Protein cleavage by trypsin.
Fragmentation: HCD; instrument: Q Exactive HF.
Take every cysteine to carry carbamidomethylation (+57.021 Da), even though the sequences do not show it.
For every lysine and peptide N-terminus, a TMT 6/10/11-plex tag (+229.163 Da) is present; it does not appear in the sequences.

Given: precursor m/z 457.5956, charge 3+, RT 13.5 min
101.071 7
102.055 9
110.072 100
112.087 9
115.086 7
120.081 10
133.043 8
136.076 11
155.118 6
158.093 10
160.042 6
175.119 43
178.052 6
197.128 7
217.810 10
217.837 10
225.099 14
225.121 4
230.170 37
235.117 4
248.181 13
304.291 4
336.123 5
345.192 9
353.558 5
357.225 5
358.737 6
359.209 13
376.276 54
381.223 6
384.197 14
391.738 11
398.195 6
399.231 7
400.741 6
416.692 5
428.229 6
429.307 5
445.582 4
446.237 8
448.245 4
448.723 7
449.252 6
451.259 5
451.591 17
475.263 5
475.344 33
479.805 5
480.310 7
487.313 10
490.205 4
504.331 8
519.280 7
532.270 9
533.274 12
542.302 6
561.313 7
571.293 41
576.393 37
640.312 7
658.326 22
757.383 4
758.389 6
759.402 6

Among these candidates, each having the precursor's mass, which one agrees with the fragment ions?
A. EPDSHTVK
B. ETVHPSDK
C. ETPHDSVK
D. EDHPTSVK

The peptide is EPDSHTVK (A). Matched b and y fragment ions: 10 for A, 2 for B, 4 for C and 4 for D.

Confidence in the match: firm, 99%
Ion assignments:
- 102.055: Imm-E
- 110.072: Imm-H
- 225.099: SH internal
- 230.170: tag ion
- 357.225: y4 2+
- 359.209: b1
- 376.276: y1
- 391.738: y5-H2O 2+
- 398.195: b5 2+
- 400.741: y5 2+
- 448.723: b6 2+
- 449.252: y6-H2O 2+
- 451.591: prec-H2O 3+
- 475.344: y2
- 571.293: b3
- 576.393: y3
- 640.312: b4-H2O
- 658.326: b4